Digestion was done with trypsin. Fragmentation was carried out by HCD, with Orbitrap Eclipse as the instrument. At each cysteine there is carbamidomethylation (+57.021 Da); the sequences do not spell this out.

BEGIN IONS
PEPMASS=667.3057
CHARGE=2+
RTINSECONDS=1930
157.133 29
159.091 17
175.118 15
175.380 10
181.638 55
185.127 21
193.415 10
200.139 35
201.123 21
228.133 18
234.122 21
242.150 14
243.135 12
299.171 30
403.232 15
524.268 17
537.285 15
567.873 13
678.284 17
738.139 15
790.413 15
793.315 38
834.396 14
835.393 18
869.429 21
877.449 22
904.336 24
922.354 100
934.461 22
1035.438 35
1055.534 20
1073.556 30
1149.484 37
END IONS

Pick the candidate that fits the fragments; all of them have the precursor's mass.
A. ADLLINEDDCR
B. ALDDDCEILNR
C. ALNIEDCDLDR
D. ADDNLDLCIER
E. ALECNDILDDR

C, that is, ALNIEDCDLDR.

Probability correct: 0.99
Fragment annotation: a2 (157.133) | y1 (175.118) | b2 (185.127) | int LN-28 (200.139) | int LN (228.133) | int IE (243.135) | b3 (299.171) | y3 (403.232) | b5-17 (524.268) | y5 (678.284) | y6 (793.315) | y7-18 (904.336) | y7 (922.354) | y8 (1035.438) | y9 (1149.484)